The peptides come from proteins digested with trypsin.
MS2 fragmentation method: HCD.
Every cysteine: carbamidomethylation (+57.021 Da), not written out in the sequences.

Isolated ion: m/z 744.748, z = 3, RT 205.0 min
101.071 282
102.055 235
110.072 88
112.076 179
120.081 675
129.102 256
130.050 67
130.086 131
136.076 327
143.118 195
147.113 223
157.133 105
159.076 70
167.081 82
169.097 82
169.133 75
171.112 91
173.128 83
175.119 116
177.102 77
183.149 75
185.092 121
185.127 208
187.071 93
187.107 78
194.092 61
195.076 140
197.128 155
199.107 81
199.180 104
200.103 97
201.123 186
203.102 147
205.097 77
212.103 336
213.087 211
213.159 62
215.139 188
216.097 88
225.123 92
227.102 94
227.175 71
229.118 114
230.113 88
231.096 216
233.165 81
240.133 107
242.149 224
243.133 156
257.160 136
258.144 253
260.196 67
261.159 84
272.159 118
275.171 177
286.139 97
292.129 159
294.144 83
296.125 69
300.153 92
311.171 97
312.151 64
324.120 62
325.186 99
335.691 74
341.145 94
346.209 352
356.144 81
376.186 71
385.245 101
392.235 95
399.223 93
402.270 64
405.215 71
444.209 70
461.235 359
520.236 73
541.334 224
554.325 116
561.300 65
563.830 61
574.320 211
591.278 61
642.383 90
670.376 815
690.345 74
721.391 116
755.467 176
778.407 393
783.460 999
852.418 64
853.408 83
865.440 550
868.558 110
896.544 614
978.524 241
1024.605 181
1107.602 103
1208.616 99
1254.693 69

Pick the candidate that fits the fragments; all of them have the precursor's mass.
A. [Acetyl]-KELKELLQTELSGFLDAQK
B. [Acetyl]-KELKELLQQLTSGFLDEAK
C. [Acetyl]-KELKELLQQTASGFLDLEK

Select A ([Acetyl]-KELKELLQTELSGFLDAQK).

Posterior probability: 98%
Peak labels: 147.113 y1+, 275.171 y2+, 346.209 y3+, 461.235 y4+, 574.320 y5+, 721.391 y6+, 778.407 y7+, 865.440 y8+, 978.524 y9+, 1208.616 y11+, 171.112 b1+, 300.153 b2+, 541.334 b4+, 670.376 b5+, 335.691 b5++, 783.460 b6+, 392.235 b6++, 896.544 b7+, 1024.605 b8+, 1254.693 b10+, 129.102 y1-H2O+, 130.086 y1-NH3+, 257.160 y2-H2O+, 258.144 y2-NH3+, 444.209 y4-NH3+, 554.325 b9-H2O++, 143.118 a1+, 272.159 a2+, 385.245 a3+, 642.383 a5+, 755.467 a6+, 159.076 int. DA-CO, 173.128 int. LS-CO, 177.102 int. GF-CO, 187.071 int. DA, 199.180 int. LL-CO, 200.103 int. AQ, 201.123 int. LS, 203.102 int. TE-CO, 205.097 int. GF, 212.103 int. QT-H2O, 213.087 int. TE-H2O, 215.139 int. EL-CO, 225.123 int. EL-H2O, 227.175 int. LL, 229.118 int. LD, 230.113 int. QT, 231.096 int. TE, 233.165 int. FL-CO, 242.149 int. LQ, 243.133 int. EL, 261.159 int. FL, 292.129 int. SGF, 376.186 int. FLD, 405.215 int. LSGF, 101.071 immonium Q, 102.055 immonium E, 120.081 immonium F